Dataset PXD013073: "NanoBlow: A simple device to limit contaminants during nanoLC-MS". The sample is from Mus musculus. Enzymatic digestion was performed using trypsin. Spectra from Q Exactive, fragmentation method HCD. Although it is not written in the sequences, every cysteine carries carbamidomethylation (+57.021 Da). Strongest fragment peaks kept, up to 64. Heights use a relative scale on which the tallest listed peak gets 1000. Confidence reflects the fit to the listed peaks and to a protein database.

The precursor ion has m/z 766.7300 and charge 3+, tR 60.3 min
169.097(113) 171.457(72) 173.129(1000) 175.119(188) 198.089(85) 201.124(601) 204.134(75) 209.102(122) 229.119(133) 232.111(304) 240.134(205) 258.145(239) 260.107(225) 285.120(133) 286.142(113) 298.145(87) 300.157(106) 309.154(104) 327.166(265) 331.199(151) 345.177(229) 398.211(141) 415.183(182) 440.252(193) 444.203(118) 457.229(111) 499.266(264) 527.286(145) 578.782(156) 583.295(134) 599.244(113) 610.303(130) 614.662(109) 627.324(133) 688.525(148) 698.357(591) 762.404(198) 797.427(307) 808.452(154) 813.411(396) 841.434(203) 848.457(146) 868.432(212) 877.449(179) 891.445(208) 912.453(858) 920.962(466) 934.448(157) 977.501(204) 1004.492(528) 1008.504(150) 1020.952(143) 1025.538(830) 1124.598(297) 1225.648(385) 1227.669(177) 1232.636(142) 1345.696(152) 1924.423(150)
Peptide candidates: {"SLGSLSQGSANATVLDVAQTGGHK": "99%"}
Calculated monoisotopic mass: 2297.1612 Da; Intensity explained: 63%; Backbone bonds with an ion: 15 of 23; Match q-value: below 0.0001; Protein match: Rap guanine nucleotide exchange factor 2 (Rapgef2, Q8CHG7); Taxon: Mus musculus; Observed mass: 2297.168 Da; Order taken from the database: S1-L2, G8-A12, G21-K24
Identified fragments: 398.211 = y4, 499.266 = y5, 627.324 = y6, 698.357 = y7, 797.427 = y8, 912.453 = y9, 1025.538 = y10, 1124.598 = y11, 1225.648 = y12, 813.411 = y17 2+, 877.449 = y18 2+, 920.962 = y19 2+, 977.501 = y20 2+, 201.124 = b2, 258.145 = b3, 345.177 = b4, 610.303 = y6-NH3, 1008.504 = y10-NH3, 868.432 = y18-H2O 2+, 240.134 = b3-H2O, 327.166 = b4-H2O, 440.252 = b5-H2O, 527.286 = b6-H2O, 173.129 = a2, 229.119 = int LD, 286.142 = int DVA